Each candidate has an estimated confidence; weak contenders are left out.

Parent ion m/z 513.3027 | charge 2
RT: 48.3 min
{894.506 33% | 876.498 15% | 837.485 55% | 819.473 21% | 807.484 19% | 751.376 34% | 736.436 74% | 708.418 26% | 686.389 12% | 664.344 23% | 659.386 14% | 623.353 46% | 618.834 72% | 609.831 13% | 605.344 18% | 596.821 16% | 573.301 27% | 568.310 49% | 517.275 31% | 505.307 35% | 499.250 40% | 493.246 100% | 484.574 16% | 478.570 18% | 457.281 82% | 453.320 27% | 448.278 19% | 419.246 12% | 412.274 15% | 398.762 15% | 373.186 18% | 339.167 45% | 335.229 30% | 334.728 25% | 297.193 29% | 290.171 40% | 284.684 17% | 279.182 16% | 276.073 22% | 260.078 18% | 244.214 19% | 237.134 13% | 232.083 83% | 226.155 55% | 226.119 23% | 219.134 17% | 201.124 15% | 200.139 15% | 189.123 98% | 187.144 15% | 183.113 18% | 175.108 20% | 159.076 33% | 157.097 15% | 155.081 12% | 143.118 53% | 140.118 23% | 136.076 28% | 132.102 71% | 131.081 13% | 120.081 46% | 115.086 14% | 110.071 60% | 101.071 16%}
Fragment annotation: 101.07 is Imm-Q; 132.10 is y(1); 189.12 is y(2); 226.16 is b(2); 279.18 is b(3)-H2O; 290.17 is y(3); 297.19 is b(3); 419.25 is b(8)^2; 605.34 is b(6)-H2O; 623.35 is b(6); 736.44 is b(7); 819.47 is b(8)-H2O; 837.49 is b(8); 876.50 is b(9)-H2O; 894.51 is b(9)
Best match: KPAPQTLTGL
ID confidence: almost certain, 98%
Error: -0.8 ppm | Source protein: Msx2-interacting protein (SPEN, Q96T58) | Observed mass: 1024.591 Da | Residues whose order the peaks leave open: K1-P2, P4-T6

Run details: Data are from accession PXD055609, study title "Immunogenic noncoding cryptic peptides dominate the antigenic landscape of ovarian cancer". The biological source of the sample is Homo sapiens. Digestion: none; peptides measured without protease treatment. Instrument: Orbitrap Eclipse; fragmentation: HCD.